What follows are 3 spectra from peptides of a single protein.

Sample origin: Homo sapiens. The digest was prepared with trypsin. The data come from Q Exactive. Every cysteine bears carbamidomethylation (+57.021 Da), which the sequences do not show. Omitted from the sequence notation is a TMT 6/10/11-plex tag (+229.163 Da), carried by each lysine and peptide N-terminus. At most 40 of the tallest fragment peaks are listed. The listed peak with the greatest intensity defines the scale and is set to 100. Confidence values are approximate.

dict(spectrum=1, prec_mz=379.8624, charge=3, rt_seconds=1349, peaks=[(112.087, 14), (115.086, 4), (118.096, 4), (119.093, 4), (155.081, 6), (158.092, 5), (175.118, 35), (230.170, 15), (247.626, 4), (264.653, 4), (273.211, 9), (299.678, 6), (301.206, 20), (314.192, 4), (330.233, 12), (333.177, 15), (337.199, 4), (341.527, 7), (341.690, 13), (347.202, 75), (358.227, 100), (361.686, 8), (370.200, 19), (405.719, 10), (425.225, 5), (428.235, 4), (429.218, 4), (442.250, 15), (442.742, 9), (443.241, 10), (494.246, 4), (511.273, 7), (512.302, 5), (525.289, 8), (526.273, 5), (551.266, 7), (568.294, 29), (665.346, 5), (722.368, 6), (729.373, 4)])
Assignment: AGPGS(ph)QRR
Match confidence: high
Runners-up: none
Peak labels: 358.23 -> b2, 347.20 -> prec-H3PO4 3+, 175.12 -> y1, 301.21 -> b1, 370.20 -> y7-H3PO4 2+, 442.25 -> y3-NH3, 230.17 -> intact tag, 112.09 -> R-NH3 immonium, 341.69 -> y6-H3PO4 2+, 330.23 -> a2, 273.21 -> a1, 155.08 -> internal GP, 512.30 -> b4, 158.09 -> y1-NH3, 314.19 -> y2-NH3, 264.65 -> y4-H3PO4 2+

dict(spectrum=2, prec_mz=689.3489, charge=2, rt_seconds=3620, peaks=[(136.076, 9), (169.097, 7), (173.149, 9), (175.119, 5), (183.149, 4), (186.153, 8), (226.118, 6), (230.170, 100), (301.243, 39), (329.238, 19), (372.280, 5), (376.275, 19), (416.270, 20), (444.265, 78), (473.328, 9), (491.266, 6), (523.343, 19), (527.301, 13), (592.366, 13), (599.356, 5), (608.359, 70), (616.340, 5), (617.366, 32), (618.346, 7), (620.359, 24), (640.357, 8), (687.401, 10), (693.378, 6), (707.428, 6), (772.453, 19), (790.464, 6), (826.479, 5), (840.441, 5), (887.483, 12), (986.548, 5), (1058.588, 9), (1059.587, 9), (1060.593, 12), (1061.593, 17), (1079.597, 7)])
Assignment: VDM(ox)PS(ph)FK
Match confidence: high
Runners-up: none
Peak labels: 230.17 -> intact tag, 444.27 -> b2, 301.24 -> a1, 416.27 -> a2, 376.28 -> y1, 523.34 -> y2, 329.24 -> b1, 592.37 -> y3-H3PO4, 527.30 -> b3-CH4SO, 640.36 -> prec-H3PO4 2+

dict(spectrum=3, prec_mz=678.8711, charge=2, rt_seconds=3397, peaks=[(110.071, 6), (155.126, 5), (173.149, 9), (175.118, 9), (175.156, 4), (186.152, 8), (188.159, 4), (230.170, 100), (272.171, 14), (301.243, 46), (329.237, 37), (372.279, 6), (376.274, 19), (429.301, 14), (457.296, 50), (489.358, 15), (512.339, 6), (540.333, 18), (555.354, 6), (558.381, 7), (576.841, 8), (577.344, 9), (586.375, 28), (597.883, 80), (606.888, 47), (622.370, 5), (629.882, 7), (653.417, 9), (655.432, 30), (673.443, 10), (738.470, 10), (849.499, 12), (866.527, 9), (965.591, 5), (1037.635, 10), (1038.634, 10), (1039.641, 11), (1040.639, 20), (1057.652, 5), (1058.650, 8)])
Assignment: VQM(ox)PS(ph)LK
Match confidence: high
Runners-up: none
Peak labels: 230.17 -> intact tag, 457.30 -> b2, 301.24 -> a1, 329.24 -> b1, 655.43 -> y4-H3PO4, 376.27 -> y1, 540.33 -> b3-CH4SO, 489.36 -> y2, 429.30 -> a2, 558.38 -> y3-H3PO4, 629.88 -> prec-H3PO4 2+

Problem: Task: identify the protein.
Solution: Protein AHNAK2 (AHNAK2, Q8IVF2).